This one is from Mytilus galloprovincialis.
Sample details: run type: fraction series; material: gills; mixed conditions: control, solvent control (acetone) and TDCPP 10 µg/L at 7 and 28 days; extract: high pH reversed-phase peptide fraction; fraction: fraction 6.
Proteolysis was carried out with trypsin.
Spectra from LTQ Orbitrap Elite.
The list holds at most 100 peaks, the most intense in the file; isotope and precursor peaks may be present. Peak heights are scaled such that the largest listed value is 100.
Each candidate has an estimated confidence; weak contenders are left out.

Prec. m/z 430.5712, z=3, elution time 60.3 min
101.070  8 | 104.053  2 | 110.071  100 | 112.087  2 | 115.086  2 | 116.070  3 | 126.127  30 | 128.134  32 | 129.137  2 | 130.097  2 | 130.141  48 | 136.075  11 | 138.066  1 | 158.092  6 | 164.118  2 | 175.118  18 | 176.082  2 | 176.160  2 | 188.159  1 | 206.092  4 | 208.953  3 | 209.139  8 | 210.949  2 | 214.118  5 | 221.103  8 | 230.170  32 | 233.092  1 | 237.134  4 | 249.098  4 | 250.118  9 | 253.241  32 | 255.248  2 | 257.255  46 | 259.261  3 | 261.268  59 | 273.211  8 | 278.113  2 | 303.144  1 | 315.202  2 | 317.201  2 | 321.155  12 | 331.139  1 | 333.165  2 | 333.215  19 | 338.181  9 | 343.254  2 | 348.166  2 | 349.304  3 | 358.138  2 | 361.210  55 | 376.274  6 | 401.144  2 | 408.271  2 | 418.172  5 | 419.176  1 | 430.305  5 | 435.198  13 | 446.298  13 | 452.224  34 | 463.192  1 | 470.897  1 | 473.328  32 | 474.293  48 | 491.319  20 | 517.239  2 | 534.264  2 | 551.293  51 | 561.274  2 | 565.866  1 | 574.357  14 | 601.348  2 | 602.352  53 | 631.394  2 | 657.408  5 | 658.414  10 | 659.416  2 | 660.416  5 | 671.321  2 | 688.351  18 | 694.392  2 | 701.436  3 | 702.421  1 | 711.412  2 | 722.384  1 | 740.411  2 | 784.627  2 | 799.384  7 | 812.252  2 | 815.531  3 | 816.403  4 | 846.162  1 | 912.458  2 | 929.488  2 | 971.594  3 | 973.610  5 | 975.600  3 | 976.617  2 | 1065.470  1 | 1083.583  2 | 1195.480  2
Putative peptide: [TMT6plex]-MLQHVNYR (very high)
Modified residues: a TMT 6/10/11-plex tag on the N-terminus; Elemental formula: C54[13C]4H93N16[15N]O14S; Intensity explained: 66%; Backbone bonds with an ion: 7 of 7; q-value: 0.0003; Protein: Sm protein B (MGAL_10B064385, A0A8B6BQ12); Order not fixed by the main ion series: none
Explained peaks: immonium Q at 101.070, immonium M at 104.053, immonium H at 110.071, immonium R-NH3 at 112.087, tag reporter at 126.127, tag reporter at 128.134, tag reporter at 129.137, tag reporter at 130.141, immonium Y at 136.075, y1-NH3 at 158.092, y1 at 175.118, int HV-CO at 209.139, int VN at 214.118, tag ion at 230.170, int HV at 237.134, int NY-CO at 250.118, int NY at 278.113, y2-NH3 at 321.155, a1 at 333.215, y2 at 338.181, b1 at 361.210, y3-NH3 at 435.198, a2 at 446.298, y3 at 452.224, b2 at 474.293, y4-NH3 at 534.264, y4 at 551.293, a3 at 574.357, b3 at 602.352, y5-NH3 at 671.321, y5 at 688.351, b4-NH3 at 722.384, y6-NH3 at 799.384, y6 at 816.403, y7-NH3 at 912.458, y7 at 929.488